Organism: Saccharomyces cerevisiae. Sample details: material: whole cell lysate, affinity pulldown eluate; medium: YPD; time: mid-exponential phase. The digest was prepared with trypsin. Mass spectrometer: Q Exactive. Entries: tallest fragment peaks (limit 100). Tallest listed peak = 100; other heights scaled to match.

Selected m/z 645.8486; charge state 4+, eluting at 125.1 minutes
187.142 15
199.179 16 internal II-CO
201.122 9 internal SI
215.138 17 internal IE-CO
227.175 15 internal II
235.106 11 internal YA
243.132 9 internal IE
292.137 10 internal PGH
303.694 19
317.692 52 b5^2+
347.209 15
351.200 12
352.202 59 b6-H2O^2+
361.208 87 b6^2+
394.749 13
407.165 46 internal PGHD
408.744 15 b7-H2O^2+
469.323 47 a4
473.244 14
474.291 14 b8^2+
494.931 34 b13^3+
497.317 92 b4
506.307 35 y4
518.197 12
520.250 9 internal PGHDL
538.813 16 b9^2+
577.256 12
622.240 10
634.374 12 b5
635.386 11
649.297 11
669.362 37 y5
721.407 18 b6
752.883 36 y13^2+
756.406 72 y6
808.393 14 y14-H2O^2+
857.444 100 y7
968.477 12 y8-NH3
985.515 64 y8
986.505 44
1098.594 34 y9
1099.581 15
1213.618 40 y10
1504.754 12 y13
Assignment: RLNIHSIIEPGHDLQTSYAFIR
Confidence in the match: 0.99
Not ruled out: nothing close
Modified residues: none
Formula: C116H182N34O33
Calculated mass: 2579.3609 Da
Precursor mass error: +1.7 ppm
Share of listed intensity explained: 84%
Bonds covered: 12 of 21
Residues whose order the peaks leave open: R1-I4, P10-H12, A19-R22